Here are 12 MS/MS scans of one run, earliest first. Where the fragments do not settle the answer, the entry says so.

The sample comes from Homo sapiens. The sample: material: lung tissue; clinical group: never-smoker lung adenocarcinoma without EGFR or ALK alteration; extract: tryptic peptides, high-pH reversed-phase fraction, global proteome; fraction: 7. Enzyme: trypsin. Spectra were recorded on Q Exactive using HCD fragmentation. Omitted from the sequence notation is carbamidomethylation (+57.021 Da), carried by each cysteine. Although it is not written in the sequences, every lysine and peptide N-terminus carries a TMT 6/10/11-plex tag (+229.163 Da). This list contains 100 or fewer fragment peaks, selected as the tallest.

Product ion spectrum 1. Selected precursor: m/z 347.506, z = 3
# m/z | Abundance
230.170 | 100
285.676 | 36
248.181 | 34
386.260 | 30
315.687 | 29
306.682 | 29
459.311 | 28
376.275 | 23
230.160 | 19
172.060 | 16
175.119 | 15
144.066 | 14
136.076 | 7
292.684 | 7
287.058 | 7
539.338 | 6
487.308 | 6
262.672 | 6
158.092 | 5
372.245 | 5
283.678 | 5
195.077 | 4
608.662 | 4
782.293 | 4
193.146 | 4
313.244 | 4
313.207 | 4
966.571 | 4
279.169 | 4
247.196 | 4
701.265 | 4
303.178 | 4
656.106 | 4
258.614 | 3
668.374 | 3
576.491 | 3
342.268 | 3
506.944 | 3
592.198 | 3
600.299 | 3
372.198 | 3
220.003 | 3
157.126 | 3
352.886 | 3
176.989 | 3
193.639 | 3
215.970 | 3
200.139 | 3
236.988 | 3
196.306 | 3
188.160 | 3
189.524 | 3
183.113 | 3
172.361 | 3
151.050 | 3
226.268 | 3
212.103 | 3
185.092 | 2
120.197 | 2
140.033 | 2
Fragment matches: none made
Top candidate: no peptide assigned

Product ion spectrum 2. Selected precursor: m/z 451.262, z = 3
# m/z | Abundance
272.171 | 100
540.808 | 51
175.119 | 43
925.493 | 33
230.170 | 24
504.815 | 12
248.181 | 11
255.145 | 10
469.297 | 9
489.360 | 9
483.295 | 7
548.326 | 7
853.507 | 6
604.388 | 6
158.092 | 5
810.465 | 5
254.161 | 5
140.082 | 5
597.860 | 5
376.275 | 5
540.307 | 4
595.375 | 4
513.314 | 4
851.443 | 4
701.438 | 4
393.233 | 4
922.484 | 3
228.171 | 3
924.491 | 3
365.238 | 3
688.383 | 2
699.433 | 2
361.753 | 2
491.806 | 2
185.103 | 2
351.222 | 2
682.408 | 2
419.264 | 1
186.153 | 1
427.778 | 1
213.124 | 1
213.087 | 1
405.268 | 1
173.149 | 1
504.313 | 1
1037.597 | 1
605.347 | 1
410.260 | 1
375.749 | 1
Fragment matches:
175.12: y1
272.17: y2
393.23: b1
375.75: b2 2+
419.26: b3 2+
483.30: b4 2+
540.81: b5 2+
158.09: y1-NH3
254.16: y2-H2O
255.15: y2-NH3
410.26: b3-H2O 2+
365.24: a1
213.09: internal DP
688.38: internal KSQD
230.17: whole tag
Top candidate: YKSQDPR (0.90)
Share of listed intensity explained: 61% | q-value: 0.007 | Protein's organism: Homo sapiens

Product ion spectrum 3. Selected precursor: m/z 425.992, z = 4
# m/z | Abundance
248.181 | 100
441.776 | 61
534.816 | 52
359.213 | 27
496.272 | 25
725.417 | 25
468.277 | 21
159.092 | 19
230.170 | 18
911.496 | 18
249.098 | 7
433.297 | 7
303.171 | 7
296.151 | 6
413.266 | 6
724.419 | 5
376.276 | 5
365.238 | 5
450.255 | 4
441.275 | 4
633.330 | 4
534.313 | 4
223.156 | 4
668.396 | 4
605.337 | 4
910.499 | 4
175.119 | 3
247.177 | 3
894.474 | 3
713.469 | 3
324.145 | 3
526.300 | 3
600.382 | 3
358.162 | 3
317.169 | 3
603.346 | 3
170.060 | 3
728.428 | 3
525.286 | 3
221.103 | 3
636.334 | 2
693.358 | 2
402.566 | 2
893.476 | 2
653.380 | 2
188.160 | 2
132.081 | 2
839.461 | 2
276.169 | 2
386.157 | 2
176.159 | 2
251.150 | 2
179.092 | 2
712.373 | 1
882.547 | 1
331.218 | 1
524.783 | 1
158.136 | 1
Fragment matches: none made
Top candidate: no confident match

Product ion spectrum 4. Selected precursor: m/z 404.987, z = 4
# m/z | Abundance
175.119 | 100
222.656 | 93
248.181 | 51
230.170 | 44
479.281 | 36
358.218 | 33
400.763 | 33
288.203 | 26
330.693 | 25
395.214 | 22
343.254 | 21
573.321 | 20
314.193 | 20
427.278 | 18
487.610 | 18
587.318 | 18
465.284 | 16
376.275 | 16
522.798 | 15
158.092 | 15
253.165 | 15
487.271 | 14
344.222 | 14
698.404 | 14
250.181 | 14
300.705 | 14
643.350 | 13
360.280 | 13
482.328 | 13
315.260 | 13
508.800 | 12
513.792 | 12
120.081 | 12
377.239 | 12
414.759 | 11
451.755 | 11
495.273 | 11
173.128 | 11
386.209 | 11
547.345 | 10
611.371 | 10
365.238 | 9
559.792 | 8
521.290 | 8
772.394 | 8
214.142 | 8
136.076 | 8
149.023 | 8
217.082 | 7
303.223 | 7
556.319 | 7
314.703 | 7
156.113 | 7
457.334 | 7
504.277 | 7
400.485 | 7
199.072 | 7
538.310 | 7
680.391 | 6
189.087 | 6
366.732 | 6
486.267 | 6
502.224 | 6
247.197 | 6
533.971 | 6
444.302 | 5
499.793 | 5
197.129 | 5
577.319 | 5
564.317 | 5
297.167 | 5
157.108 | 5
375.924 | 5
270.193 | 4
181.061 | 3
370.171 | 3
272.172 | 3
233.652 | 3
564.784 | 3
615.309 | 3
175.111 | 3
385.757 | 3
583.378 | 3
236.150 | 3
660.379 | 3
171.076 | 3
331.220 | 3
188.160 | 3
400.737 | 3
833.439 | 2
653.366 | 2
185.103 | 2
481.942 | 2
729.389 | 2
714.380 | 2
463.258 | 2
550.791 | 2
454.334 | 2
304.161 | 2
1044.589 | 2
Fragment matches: none made
Top candidate: no peptide assigned

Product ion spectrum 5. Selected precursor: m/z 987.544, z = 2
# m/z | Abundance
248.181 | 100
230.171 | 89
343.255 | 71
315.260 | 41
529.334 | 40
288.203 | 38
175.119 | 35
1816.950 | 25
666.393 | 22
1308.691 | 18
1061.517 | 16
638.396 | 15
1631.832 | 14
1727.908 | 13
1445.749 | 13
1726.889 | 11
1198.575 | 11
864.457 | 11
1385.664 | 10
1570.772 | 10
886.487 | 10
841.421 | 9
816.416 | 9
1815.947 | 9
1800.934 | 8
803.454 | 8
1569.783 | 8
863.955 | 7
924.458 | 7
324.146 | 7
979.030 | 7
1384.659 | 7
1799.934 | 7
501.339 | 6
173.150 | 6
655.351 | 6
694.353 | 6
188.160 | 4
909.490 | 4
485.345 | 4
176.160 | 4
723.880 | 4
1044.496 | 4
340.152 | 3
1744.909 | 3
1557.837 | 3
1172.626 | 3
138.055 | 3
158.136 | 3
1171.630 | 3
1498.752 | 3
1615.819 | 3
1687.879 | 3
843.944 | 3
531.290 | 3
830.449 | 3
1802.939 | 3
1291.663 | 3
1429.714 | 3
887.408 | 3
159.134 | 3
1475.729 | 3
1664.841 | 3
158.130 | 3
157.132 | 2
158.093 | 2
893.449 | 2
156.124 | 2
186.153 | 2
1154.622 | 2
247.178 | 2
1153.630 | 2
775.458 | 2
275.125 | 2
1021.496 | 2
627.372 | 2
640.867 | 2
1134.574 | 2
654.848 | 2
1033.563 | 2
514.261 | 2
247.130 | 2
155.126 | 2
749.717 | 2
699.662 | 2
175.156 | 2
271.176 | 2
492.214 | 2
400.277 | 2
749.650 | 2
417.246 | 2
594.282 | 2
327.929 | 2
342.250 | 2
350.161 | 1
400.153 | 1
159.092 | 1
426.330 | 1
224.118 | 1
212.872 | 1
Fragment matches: none made
Top candidate: no confident match

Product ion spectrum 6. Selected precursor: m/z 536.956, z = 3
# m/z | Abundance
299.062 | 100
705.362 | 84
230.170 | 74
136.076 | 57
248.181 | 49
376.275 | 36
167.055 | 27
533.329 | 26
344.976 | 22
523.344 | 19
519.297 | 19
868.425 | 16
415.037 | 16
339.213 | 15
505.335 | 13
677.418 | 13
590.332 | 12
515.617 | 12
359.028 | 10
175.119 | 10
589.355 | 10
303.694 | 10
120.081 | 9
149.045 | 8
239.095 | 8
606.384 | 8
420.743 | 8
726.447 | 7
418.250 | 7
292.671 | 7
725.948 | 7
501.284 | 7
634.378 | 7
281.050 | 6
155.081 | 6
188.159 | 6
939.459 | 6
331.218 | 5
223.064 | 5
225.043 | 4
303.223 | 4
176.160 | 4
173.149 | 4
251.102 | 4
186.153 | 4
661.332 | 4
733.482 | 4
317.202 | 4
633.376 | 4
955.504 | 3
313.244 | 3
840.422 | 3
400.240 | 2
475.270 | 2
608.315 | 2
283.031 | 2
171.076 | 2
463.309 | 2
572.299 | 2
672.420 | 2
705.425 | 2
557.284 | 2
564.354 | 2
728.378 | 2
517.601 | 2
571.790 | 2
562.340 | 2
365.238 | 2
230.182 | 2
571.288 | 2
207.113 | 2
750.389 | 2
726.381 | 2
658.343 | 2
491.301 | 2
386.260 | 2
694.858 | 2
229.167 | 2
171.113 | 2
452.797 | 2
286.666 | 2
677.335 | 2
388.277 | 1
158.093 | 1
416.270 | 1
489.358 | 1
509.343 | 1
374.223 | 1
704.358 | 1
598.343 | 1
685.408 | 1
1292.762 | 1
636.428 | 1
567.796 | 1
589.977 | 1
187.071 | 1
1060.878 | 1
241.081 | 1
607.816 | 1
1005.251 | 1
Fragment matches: none made
Top candidate: no peptide assigned

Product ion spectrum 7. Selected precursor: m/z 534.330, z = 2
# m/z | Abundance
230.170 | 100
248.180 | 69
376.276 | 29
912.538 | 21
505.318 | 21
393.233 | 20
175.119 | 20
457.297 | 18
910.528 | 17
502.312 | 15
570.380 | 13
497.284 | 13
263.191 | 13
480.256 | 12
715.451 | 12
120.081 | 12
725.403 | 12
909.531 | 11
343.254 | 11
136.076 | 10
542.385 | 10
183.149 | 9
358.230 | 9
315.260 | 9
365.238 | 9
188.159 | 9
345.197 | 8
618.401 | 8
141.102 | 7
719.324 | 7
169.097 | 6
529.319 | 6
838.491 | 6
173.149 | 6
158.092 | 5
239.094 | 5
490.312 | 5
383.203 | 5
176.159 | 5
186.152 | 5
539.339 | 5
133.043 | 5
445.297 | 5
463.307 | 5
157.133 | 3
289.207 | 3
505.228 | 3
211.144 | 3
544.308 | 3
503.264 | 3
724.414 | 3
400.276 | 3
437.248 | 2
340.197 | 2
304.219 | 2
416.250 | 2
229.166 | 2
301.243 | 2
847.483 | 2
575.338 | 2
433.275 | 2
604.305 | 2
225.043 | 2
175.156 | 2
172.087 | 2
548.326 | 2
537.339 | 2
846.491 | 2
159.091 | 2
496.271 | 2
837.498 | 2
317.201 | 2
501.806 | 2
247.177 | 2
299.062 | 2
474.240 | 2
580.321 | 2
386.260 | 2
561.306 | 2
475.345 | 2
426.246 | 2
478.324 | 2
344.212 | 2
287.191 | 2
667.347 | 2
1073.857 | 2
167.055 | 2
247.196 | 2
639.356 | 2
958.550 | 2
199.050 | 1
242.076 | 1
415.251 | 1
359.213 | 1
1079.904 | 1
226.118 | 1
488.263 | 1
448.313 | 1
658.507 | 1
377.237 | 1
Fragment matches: none made
Top candidate: no reliable match

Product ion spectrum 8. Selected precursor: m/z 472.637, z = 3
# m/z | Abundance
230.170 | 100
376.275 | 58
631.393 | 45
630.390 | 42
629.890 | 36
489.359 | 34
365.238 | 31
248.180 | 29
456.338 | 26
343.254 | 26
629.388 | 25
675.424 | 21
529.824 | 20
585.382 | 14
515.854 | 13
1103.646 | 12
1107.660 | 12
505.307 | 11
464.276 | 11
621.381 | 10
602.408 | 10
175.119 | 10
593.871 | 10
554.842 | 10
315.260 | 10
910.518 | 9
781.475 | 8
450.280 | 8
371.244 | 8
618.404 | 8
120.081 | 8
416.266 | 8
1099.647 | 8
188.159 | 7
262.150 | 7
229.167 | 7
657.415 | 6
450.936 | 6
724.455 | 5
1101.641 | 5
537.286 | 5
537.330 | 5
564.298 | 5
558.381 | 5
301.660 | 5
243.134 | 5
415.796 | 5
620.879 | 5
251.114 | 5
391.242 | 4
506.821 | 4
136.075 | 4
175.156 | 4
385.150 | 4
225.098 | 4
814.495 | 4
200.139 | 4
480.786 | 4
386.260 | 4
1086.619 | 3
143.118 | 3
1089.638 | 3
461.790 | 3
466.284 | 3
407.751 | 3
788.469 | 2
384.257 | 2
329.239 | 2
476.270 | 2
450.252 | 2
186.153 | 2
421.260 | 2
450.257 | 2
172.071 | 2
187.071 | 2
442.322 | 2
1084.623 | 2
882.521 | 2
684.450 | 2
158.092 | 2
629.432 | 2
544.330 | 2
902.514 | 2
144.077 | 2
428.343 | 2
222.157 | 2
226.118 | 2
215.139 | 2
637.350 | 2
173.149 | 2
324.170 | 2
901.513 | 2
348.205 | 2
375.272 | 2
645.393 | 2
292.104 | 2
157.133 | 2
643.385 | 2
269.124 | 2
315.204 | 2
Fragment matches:
376.28: y1
489.36: y2
618.40: y3
675.42: y4
416.27: y5 2+
480.79: y6 2+
537.33: y7 2+
343.25: b1
456.34: b2
585.38: b3
371.24: b4 2+
464.28: b6 2+
657.42: y4-H2O
814.50: y5-NH3
407.75: y5-NH3 2+
724.46: b4-NH3
781.48: b5-NH3
391.24: b5-NH3 2+
910.52: b6-NH3
315.26: a1
428.34: a2
230.17: whole tag
Top candidate: LLERGELK (0.99)
Share of listed intensity explained: 41% | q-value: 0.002 | Protein's organism: Homo sapiens

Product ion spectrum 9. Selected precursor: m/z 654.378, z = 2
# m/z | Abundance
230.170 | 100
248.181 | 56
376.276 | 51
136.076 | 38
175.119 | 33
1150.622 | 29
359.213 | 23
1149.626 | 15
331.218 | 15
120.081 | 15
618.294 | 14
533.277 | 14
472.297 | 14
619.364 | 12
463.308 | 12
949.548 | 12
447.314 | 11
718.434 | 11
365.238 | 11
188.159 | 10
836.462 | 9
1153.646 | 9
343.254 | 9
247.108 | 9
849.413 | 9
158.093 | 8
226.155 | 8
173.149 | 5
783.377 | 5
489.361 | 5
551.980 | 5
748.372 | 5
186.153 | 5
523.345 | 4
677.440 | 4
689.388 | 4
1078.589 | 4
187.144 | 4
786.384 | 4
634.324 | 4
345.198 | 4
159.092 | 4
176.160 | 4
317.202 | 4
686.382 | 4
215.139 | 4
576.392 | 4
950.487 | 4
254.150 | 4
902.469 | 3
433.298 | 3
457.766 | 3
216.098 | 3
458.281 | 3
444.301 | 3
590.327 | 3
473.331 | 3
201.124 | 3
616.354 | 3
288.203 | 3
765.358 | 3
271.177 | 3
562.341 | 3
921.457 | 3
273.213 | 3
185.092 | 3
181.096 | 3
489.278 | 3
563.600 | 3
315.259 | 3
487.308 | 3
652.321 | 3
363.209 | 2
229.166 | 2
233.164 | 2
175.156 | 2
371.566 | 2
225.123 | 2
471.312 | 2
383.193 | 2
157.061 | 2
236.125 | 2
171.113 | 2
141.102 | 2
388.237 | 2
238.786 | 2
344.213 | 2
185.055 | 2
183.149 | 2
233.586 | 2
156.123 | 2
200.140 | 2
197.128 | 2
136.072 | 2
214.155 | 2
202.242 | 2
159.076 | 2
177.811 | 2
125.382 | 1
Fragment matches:
175.12: y1
288.20: y2
489.28: y5
590.33: y6
689.39: y7
345.20: y7 2+
836.46: y8
949.55: y9
359.21: b1
472.30: b2
619.36: b3
718.43: b4
158.09: y1-NH3
271.18: y2-NH3
331.22: a1
444.30: a2
216.10: internal TGG
120.08: Imm-F
230.17: whole tag
Top candidate: EIFVTGGSLR (0.90)
Share of listed intensity explained: 36% | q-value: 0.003 | Protein's organism: Homo sapiens

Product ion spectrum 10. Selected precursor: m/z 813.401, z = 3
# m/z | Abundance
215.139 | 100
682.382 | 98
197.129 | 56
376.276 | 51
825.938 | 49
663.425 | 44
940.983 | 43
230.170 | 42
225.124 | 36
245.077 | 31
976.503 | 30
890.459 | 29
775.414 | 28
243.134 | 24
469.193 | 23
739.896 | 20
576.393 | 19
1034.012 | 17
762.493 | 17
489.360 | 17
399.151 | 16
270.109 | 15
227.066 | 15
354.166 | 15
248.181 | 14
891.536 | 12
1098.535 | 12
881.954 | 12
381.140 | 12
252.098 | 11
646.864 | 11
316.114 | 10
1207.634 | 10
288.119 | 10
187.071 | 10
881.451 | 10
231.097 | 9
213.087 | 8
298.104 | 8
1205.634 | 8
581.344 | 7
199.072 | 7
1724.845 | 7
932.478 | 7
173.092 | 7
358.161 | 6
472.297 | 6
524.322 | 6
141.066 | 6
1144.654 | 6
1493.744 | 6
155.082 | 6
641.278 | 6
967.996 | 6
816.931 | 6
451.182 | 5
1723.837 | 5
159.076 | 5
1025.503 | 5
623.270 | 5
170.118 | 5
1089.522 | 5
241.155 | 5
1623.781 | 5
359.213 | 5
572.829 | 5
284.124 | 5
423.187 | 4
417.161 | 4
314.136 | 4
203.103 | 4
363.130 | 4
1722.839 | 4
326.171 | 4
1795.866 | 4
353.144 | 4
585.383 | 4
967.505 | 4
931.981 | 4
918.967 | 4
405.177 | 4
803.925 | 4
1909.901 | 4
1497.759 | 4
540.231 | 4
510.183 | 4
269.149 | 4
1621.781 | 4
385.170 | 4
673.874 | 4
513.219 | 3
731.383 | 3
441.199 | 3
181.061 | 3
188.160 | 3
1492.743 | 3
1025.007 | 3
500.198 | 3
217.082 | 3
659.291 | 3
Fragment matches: none made
Top candidate: unassigned

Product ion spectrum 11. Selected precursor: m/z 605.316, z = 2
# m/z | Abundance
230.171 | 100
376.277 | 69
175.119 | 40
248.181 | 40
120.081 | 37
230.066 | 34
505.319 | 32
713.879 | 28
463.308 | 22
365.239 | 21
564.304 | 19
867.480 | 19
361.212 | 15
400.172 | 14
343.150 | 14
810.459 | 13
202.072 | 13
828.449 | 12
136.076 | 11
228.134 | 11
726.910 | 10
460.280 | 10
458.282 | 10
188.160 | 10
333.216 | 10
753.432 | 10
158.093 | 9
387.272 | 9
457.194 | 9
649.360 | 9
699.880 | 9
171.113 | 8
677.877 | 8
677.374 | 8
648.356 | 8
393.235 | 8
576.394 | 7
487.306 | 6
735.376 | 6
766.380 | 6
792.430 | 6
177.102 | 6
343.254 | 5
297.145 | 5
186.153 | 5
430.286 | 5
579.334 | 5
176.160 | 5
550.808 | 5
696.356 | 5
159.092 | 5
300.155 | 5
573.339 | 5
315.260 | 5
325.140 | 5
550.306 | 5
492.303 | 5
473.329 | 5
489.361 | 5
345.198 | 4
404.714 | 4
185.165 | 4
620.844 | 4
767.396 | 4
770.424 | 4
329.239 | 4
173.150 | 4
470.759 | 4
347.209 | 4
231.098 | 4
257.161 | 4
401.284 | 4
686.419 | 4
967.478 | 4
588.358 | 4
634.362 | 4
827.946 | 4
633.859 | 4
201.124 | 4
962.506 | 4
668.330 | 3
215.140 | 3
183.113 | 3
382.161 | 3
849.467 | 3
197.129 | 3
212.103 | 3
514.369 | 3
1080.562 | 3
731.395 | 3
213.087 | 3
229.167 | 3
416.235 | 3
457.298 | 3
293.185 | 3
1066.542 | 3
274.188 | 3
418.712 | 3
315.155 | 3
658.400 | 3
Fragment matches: none made
Top candidate: unknown

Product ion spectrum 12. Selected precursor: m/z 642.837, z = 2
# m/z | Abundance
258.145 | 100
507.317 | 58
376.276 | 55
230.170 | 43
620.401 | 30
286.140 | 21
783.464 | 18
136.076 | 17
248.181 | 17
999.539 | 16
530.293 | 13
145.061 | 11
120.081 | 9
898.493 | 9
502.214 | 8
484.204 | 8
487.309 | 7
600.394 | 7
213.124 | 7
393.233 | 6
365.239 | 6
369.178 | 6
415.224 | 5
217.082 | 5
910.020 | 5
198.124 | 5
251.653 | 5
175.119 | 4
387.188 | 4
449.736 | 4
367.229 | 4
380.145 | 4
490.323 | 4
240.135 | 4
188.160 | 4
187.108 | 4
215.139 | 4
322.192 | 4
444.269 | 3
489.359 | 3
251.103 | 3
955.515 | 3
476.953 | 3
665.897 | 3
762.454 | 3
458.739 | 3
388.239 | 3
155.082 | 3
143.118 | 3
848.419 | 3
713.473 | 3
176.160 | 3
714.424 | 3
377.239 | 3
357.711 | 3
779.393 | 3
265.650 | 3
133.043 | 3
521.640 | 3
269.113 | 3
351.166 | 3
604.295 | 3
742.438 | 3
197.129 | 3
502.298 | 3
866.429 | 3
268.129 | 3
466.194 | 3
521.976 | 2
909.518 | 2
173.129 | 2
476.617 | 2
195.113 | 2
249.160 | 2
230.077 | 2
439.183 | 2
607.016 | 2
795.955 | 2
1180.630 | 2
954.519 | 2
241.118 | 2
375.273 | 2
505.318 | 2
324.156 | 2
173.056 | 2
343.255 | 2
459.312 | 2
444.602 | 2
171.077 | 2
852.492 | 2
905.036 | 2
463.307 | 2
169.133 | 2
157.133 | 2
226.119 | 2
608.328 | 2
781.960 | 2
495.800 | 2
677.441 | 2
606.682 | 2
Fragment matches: none made
Top candidate: unassigned